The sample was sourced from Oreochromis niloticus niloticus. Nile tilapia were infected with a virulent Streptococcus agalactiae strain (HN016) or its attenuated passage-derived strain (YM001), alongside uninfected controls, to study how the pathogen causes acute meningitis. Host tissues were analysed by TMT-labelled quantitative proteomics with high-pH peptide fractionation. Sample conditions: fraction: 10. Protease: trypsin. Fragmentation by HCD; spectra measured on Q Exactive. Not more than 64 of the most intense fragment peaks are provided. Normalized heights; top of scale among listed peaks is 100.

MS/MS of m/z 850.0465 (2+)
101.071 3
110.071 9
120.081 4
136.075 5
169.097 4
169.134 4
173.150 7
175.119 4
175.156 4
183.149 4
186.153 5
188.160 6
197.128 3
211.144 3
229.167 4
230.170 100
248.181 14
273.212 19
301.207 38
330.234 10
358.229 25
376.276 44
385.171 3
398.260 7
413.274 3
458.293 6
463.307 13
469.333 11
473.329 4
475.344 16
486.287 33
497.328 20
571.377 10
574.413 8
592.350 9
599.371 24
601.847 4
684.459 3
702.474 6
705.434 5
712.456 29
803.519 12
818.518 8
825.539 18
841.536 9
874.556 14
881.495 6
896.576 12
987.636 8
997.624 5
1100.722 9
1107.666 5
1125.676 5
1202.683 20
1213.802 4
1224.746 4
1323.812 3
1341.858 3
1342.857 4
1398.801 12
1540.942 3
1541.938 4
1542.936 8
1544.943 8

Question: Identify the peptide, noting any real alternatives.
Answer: (+229.16)-QQILLATQVVK(+229.16)
How sure: firm, 99%

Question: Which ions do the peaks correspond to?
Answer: y1 (376.276) | y2 (475.344) | y3 (574.413) | y4 (702.474) | y5 (803.519) | y6 (874.556) | y7 (987.636) | y8 (1100.722) | y9 (1213.802) | y10 (1341.858) | b1 (358.229) | b2 (486.287) | b3 (599.371) | b4 (712.456) | b5 (825.539) | b6 (896.576) | b7 (997.624) | b8 (1125.676) | b9 (1224.746) | b10 (1323.812) | y4-H2O (684.459) | b8-H2O (1107.666) | a1 (330.234) | a2 (458.293) | a3 (571.377) | precursor-NH3 2+ (841.536) | imm. Q (101.071) | intact tag (230.170) | y10 iso1 (1342.857)
Likely also present: (+229.16)-APVPATDLLESK(+229.16) (2+, m/z 850.00): b2 (398.260) | y2 (463.307) | b3 (497.328) | y3 (592.350) | y4 (705.434) | y5 (818.518) | b7 (881.495) | y9 (1202.683) | y11 (1398.801)